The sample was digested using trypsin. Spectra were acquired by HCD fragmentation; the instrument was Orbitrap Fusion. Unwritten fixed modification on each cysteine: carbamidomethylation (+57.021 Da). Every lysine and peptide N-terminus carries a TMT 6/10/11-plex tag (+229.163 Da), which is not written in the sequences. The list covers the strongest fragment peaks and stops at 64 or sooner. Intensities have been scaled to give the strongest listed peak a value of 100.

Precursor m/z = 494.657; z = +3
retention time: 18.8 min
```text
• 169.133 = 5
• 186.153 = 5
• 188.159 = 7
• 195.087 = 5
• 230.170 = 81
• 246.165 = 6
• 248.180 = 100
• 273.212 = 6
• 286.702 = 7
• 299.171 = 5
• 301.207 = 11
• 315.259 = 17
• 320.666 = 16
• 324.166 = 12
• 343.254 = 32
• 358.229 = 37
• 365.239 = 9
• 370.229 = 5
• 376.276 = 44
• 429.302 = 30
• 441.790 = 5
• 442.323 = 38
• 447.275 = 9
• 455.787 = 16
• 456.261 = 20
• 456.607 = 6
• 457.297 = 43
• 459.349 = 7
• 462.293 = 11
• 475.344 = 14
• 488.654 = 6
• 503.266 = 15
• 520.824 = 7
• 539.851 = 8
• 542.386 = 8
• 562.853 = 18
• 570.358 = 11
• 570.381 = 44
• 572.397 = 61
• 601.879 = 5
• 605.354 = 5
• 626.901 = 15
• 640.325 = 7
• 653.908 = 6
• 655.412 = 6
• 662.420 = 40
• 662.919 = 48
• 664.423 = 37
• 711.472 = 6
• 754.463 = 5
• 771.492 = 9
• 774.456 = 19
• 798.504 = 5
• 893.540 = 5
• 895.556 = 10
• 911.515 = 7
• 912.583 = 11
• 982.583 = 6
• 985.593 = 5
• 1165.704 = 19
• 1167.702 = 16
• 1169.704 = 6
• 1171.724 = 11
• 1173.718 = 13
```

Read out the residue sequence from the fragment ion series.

Taking the precursor at m/z 494.657 with its charge of 3+, we get a neutral mass of 1480.949 Da.

y series | from C-terminus | start H2O + H+ (19.018):
y1 376.276: +357.258 = K(+229.16)
y2 475.344: +99.068 = V
y3 572.397: +97.053 = P
y(n) 912.583: +340.186 = a stretch of undetermined residues
From: last y ion; to: whole peptide (MH+); difference: 569.37 = a stretch of undetermined residues

b ions read from the N-terminal end; the starting point is a proton (1.007):
b1 343.254: +342.247 = L/I with the terminal +229.16
b2 442.323: +99.069 = V
b3 570.381: +128.058 = Q
b5 754.463: +184.082 = a gap that fits P + S (order open)

The complement of y 572.397 lies 156.10 from b 754.463: R

From these steps alone: LVQ(184.082 Da)RPVK. Read L as L or I.

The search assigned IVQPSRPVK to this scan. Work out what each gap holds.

The gap of 184.082 is PS, calculated 184.085.
Total: 1480.950 Da calculated, 1480.949 Da from the precursor.

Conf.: secure
Fragment matches: 376.276 (y1 +K) | 475.344 (y2 +V) | 572.397 (y3 +P) | 286.702 (y3++) | 912.583 (y6 +PSR) | 520.824 (y7++ +Q) | 570.358 (y8++ +V) | 343.254 (b1 +I) | 442.323 (b2 +V) | 570.381 (b3 +Q) | 754.463 (b5 +PS) | 455.787 (b6++ +R) | 711.472 (y4-NH3) | 798.504 (y5-NH3) | 895.556 (y6-NH3) | 893.540 (b6-NH3) | 447.275 (b6-NH3++) | 315.259 (a1) | 542.386 (a3) | 488.654 (precursor-H2O+++) | 230.170 (tag ion)